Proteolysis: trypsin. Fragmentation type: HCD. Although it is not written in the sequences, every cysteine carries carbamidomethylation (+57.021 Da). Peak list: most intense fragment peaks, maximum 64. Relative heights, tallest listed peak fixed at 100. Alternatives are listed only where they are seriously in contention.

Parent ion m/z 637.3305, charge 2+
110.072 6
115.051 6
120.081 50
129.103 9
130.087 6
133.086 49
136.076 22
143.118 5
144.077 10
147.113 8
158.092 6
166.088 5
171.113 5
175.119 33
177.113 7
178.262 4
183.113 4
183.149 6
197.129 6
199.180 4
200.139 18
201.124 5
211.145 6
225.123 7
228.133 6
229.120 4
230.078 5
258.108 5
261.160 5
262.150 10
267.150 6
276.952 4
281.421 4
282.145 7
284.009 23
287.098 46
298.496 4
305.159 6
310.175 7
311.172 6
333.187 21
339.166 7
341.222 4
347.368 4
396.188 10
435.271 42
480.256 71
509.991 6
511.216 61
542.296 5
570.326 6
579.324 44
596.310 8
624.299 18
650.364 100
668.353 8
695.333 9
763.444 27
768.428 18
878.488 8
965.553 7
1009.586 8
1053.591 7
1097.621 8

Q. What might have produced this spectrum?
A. (pyro)-QIGGGDIAVFASR
Conf.: confident, 99%
Lower-ranked matches: n/a

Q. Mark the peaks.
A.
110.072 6 unassigned
115.051 6 int GG
120.081 50 imm F
129.103 9 unassigned
130.087 6 unassigned
133.086 49 unassigned
136.076 22 unassigned
143.118 5 int IG-28
144.077 10 unassigned
147.113 8 unassigned
158.092 6 y1-17
166.088 5 unassigned
171.113 5 int IG
175.119 33 y1
177.113 7 unassigned
178.262 4 unassigned
183.113 4 unassigned
183.149 6 unassigned
197.129 6 a2
199.180 4 unassigned
200.139 18 unassigned
201.124 5 int DI-28
211.145 6 unassigned
225.123 7 b2
228.133 6 int IGG
229.120 4 int DI
230.078 5 int GGD
258.108 5 unassigned
261.160 5 unassigned
262.150 10 y2
267.150 6 unassigned
276.952 4 unassigned
281.421 4 unassigned
282.145 7 b3
284.009 23 unassigned
287.098 46 int GGGD
298.496 4 unassigned
305.159 6 unassigned
310.175 7 unassigned
311.172 6 a4
333.187 21 y3
339.166 7 b4
341.222 4 unassigned
347.368 4 unassigned
396.188 10 b5
435.271 42 unassigned
480.256 71 y4
509.991 6 unassigned
511.216 61 b6
542.296 5 unassigned
570.326 6 unassigned
579.324 44 y5
596.310 8 unassigned
624.299 18 b7
650.364 100 y6
668.353 8 unassigned
695.333 9 b8
763.444 27 y7
768.428 18 unassigned
878.488 8 unassigned
965.553 7 unassigned
1009.586 8 unassigned
1053.591 7 unassigned
1097.621 8 unassigned

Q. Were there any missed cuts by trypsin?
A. Missed cleavages: none.

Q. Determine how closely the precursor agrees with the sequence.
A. The m/z should be 637.3304 in theory, so the error is +0.2 ppm.